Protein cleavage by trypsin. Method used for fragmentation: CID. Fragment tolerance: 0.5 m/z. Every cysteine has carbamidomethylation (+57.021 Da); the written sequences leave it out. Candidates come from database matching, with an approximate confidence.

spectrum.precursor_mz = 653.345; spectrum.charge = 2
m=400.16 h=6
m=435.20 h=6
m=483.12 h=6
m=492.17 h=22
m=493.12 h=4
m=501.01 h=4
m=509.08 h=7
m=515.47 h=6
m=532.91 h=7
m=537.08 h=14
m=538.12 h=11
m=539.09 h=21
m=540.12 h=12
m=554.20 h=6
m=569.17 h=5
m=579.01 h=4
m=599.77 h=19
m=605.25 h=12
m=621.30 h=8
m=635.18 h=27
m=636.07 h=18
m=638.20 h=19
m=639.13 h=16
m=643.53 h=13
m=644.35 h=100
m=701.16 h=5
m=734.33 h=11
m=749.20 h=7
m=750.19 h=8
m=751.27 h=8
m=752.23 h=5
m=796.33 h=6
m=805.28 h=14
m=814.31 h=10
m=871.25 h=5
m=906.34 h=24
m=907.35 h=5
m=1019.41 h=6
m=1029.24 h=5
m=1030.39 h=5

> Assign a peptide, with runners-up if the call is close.
1. AGSALTAEIGLM(ox)R	99%

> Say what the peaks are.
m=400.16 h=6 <b5>
m=435.20 h=6 <y3>
m=483.12 h=6 <b6-H2O>
m=492.17 h=22 <y4>
m=493.12 h=4 <y4 iso1>
m=501.01 h=4 <?>
m=509.08 h=7 <?>
m=515.47 h=6 <?>
m=532.91 h=7 <?>
m=537.08 h=14 <?>
m=538.12 h=11 <?>
m=539.09 h=21 <?>
m=540.12 h=12 <?>
m=554.20 h=6 <b7-H2O>
m=569.17 h=5 <?>
m=579.01 h=4 <?>
m=599.77 h=19 <?>
m=605.25 h=12 <y5>
m=621.30 h=8 <?>
m=635.18 h=27 <?>
m=636.07 h=18 <?>
m=638.20 h=19 <?>
m=639.13 h=16 <?>
m=643.53 h=13 <?>
m=644.35 h=100 <p-H2O²⁺>
m=701.16 h=5 <b8>
m=734.33 h=11 <y6>
m=749.20 h=7 <?>
m=750.19 h=8 <?>
m=751.27 h=8 <?>
m=752.23 h=5 <?>
m=796.33 h=6 <b9-H2O>
m=805.28 h=14 <y7>
m=814.31 h=10 <b9>
m=871.25 h=5 <b10>
m=906.34 h=24 <y8>
m=907.35 h=5 <y8 iso1>
m=1019.41 h=6 <y9>
m=1029.24 h=5 <?>
m=1030.39 h=5 <?>

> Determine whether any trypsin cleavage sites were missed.
No site was missed.

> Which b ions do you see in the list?
b5, b8, b9 and b10.